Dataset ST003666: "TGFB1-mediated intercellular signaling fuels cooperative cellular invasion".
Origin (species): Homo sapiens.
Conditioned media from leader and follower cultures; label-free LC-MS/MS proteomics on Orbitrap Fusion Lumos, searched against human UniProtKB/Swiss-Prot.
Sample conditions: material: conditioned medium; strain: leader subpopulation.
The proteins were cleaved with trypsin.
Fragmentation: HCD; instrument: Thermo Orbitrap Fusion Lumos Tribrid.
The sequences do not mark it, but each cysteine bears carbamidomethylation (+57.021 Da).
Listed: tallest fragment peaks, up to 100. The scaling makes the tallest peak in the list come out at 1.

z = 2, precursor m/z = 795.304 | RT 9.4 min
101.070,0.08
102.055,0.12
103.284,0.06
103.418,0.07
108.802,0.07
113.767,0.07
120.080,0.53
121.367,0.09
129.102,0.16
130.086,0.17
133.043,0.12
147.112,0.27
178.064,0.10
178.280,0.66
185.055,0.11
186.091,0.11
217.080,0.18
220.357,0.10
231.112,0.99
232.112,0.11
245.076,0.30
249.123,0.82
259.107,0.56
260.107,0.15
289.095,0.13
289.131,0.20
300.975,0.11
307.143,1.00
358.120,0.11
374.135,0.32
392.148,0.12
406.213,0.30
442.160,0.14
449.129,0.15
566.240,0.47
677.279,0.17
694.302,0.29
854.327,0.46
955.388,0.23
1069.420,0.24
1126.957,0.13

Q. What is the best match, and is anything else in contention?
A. EFDENTCQCVCK (99%)

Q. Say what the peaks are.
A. Imm-Q 101.07; a1 102.06; Imm-F 120.08; y1-H2O 129.10; y1-NH3 130.09; Imm-C(cam) 133.04; y1 147.11; int DE-CO 217.08; int CV-CO 232.11; int DE 245.08; a2 249.12; b2-H2O 259.11; int CV 260.11; int CQ 289.10; y2-H2O 289.13; y2 307.14; b3-H2O 374.14; b3 392.15; y3 406.21; int CQC 449.13; y4 566.24; y5-NH3 677.28; y5 694.30; y6 854.33; y7 955.39; y8 1069.42

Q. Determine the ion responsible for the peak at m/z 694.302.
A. That peak, m/z 694.302, is y5: the last 5 residues (QCVCK), charge 1+.

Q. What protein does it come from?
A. Vascular endothelial growth factor C (VEGFC, P49767), residues 333 to 344.